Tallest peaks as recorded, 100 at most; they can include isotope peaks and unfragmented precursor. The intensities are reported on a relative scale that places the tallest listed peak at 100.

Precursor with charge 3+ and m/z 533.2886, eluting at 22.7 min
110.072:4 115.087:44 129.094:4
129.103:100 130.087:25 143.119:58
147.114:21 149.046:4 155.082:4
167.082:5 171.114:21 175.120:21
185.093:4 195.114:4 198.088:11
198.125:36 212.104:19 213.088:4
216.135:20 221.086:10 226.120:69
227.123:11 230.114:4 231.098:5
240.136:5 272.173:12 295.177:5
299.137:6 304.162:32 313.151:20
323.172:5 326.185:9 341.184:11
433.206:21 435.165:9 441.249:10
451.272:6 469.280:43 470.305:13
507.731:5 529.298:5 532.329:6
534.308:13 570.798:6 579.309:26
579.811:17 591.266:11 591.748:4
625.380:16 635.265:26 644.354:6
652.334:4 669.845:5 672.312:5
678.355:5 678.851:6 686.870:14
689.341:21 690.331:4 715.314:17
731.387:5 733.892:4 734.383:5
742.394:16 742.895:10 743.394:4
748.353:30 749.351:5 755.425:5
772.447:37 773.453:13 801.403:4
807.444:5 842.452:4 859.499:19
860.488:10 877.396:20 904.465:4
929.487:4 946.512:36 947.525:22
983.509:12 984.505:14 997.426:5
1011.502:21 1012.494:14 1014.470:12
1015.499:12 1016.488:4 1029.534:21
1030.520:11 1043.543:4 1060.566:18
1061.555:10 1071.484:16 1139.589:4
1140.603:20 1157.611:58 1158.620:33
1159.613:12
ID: PQSKPNSSFRPPQK
Conf.: 99%
Next best: -
Modifications: none
Error: +4.2 ppm
Share of listed intensity explained: 50%
Backbone bonds with an ion: 10 of 13
Protein match: Serine/threonine-protein kinase PAK 6 (PAK6, Q9NQU5)
Protein positions: 283-296
Taxon: Homo sapiens
Order not shown by the fragments: P1-Q2, P11-Q13
Peak identities: y1-H2O (129.103), b2 (226.120), y10 (1157.611), y4 (469.280), y6 (772.447), a2 (198.125), y8 (946.512), y10 isotope (1158.620), y10²⁺ (579.309), y1-NH3 (130.087), int. PNSSFR (689.341), y1 (147.114), y10-NH3 (1140.603), b3 (313.151), y7 (859.499), y9 (1060.566), y10²⁺ isotope (579.811), y13-NH3²⁺ (742.394), y5 (625.380), y12²⁺ (686.870), y6 isotope (773.453), b2 isotope (227.123), b4 (441.249), y13-NH3²⁺ isotope (742.895), y10-NH3²⁺ (570.798), int. PNS (299.137), y12-NH3²⁺ isotope (678.851), y6-NH3 (755.425), y12-NH3²⁺ (678.355), int. PPQ (323.172), y8-NH3 (929.487), b6 (652.334), y13-NH3²⁺ 2nd isotope (743.394), y7-NH3 (842.452), y9-NH3 (1043.543), y10-H2O (1139.589)

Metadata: The sample was obtained from Homo sapiens. MS/MS fragmentation: HCD.